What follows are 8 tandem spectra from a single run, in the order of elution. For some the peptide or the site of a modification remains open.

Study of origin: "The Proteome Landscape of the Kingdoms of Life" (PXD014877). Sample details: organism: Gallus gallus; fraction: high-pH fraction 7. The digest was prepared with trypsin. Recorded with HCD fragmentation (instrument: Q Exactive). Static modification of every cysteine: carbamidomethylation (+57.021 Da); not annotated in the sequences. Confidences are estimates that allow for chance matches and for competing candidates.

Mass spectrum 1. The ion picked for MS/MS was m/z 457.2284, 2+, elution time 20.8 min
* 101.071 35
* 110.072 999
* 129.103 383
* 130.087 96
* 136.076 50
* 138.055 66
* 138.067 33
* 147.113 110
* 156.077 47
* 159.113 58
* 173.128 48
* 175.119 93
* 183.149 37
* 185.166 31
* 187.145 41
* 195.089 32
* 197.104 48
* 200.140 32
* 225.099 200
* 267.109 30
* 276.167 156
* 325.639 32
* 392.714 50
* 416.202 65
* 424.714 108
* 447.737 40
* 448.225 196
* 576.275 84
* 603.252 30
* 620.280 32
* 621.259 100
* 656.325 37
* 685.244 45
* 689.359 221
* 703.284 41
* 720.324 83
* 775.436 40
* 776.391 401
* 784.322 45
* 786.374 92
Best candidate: HSLNGETR
Confidence: almost certain
Modifications: none
Mass error: +1.0 ppm
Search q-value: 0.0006
From protein: Serine/threonine-protein kinase SMG1 (SMG1, E1BW33)
Residues: 1162-1169
Marked peaks:
110.072: imm(H)
175.119: y1+
197.104: a2+
225.099: b2+
276.167: y2+
448.225: precursor-H2O++
576.275: y5+
620.280: b6-H2O+
621.259: b6-NH3+
689.359: y6+
776.391: y7+

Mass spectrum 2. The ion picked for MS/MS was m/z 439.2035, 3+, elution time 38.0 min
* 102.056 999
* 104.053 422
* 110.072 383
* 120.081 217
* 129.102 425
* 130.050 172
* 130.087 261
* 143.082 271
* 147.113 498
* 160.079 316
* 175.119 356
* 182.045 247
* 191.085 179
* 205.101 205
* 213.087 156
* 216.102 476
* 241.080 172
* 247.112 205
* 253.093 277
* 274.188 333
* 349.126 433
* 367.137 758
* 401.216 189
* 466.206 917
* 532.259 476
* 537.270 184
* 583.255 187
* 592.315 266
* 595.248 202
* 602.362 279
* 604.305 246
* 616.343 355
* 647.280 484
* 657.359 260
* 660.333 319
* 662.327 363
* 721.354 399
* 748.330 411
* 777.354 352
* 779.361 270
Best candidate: HDNVEEAM[+15.9949]NLK
Confidence: almost certain
Modifications: oxidation on M8
Mass error: +1.0 ppm
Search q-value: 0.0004
From protein: Leucine rich pentatricopeptide repeat containing (LRPPRC, A0A8V0ZKH6)
Residues: 757-767
Marked peaks:
102.056: imm(E)
104.053: imm(M)
110.072: imm(H)
129.102: y1-H2O+
130.087: y1-NH3+
147.113: y1+
253.093: b2+
349.126: b3-H2O+
367.137: b3+
466.206: b4+
532.259: y9++
592.315: y5+
595.248: b5+
657.359: y6-CH4SO+
721.354: y6+

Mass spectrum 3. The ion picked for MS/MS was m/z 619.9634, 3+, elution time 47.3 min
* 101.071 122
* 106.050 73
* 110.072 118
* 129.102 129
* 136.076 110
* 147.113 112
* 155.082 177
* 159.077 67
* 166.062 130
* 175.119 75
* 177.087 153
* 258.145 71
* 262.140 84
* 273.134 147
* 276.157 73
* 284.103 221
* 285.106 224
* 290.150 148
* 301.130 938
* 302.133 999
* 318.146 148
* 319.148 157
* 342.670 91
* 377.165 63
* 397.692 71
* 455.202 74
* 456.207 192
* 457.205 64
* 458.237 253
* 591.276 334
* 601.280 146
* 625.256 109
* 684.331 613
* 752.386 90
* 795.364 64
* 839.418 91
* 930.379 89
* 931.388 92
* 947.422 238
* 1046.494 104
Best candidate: AAEEHSPPAGVQPEPGER
Confidence: highly likely
Modifications: none
Mass error: +1.6 ppm
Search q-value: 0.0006
From protein: non-specific serine/threonine protein kinase (AAK1, A0A8V0Z2Z3)
Residues: 1161-1178
Marked peaks:
101.071: imm(Q)
110.072: imm(H)
175.119: y1+
342.670: y6++
397.692: y7-H2O++
458.237: y4+
625.256: b6+
684.331: y6+
795.364: y7-NH3+
947.422: b10+
1046.494: b11+

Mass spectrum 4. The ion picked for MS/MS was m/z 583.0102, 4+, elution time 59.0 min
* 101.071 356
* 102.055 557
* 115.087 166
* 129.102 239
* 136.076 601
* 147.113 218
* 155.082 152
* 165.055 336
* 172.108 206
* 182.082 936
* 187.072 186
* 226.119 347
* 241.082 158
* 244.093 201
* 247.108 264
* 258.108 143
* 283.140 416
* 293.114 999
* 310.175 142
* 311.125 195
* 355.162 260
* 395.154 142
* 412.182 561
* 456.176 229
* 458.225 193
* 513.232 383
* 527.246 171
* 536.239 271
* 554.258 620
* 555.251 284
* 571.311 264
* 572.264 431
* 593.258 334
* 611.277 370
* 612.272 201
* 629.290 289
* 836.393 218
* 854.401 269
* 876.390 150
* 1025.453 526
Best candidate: KAEELENDDM[+15.9949]LPEEQEEHK
Confidence: about even
Marked peaks:
101.071: imm(Q)
102.055: imm(E)
129.102: y1-H2O+
147.113: y1+
458.225: b4+
513.232: y8++
571.311: b5+
1025.453: y8+

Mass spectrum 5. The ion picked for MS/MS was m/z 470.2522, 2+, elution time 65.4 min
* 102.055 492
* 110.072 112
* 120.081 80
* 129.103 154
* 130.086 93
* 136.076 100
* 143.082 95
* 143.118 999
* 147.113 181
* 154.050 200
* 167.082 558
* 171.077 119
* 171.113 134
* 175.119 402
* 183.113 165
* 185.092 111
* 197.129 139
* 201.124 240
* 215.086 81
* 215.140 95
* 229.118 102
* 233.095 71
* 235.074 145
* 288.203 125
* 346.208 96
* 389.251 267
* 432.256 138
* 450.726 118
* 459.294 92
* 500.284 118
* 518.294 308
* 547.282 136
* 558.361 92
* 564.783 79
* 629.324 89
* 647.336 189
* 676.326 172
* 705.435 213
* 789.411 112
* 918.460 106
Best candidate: SM[+15.9949]FVIAQK
Confidence: highly likely
Modifications: oxidation on M2
Mass error: +0.3 ppm
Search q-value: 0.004
From protein: U3 small nucleolar RNA-associated protein 11 (UTP11, E1BU24)
Residues: 211-218
Marked peaks:
120.081: imm(F)
129.103: y1-H2O+
130.086: y1-NH3+
147.113: y1+
171.077: b2-CH4SO+
235.074: b2+
346.208: y3+
459.294: y4+
558.361: y5+
705.435: y6+
Another precursor seems to contribute: EMEVELEDERK, charge 3, m/z 469.55; its peaks: y3+ 432.256, y4+ 547.282, y5+ 676.326, y6+ 789.411

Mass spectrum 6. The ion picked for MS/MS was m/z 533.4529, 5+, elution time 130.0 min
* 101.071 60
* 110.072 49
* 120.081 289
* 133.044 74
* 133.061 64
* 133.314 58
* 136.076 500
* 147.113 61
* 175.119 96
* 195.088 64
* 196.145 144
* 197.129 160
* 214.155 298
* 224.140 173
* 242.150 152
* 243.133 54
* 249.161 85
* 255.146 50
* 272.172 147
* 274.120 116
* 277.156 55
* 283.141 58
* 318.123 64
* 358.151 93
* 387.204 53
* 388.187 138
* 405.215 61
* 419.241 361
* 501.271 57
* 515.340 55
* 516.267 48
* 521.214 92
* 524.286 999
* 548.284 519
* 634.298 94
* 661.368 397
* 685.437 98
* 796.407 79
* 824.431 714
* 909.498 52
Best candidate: GHYYLFDCPGQVELYTHHDALK
Confidence: about even
Marked peaks:
101.071: imm(Q)
110.072: imm(H)
120.081: imm(F)
133.044: imm(C(cam))
136.076: imm(Y)
147.113: y1+
195.088: b2+
358.151: b3+
521.214: b4+
634.298: b5+

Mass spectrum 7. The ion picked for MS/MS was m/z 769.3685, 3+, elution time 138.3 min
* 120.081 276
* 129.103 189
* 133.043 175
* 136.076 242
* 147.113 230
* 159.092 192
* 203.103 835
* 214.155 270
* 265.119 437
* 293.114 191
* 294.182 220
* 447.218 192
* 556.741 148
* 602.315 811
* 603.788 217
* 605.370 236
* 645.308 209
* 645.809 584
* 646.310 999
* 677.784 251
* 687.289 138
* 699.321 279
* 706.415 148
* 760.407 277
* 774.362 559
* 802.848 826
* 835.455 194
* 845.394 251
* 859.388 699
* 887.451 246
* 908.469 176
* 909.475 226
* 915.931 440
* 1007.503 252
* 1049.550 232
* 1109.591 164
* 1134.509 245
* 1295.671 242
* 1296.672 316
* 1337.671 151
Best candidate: EYLCNHHGFVDVETPTLFK
Confidence: highly likely
Modifications: only the fixed ones
Mass error: -0.0 ppm
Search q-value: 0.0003
From protein: Aspartyl-tRNA synthetase 2, mitochondrial (DARS2, A0A8V0Y1V0)
Residues: 200-218
Marked peaks:
120.081: imm(F)
129.103: y1-H2O+
133.043: imm(C(cam))
136.076: imm(Y)
147.113: y1+
265.119: a2+
293.114: b2+
294.182: y2+
605.370: y5+
677.784: b11-H2O++
706.415: y6+
835.455: y7+
1007.503: y17++
1049.550: y9+
1295.671: y11+
1296.672: y11+ 13C

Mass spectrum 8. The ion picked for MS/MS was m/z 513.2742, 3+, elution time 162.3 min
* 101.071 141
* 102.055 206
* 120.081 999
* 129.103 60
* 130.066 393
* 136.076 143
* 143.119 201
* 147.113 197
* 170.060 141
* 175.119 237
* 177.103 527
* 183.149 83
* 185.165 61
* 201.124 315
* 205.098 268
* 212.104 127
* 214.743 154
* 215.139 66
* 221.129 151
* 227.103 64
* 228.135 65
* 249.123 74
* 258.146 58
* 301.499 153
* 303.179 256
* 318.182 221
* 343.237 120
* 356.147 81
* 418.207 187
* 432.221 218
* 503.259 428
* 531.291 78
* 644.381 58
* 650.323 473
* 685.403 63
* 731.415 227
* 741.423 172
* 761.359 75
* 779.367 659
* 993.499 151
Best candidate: GFLVQTIEFAEQR
Confidence: almost certain
Modifications: none
Mass error: +4.6 ppm
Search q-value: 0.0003
Marked peaks:
101.071: imm(Q)
102.055: imm(E)
120.081: imm(F)
175.119: y1+
177.103: a2+
205.098: b2+
215.139: internal TI
228.135: internal VQ
303.179: y2+
318.182: b3+
432.221: y3+
503.259: y4+
650.323: y5+
741.423: b7-H2O+
761.359: y6-H2O+
779.367: y6+
993.499: y8+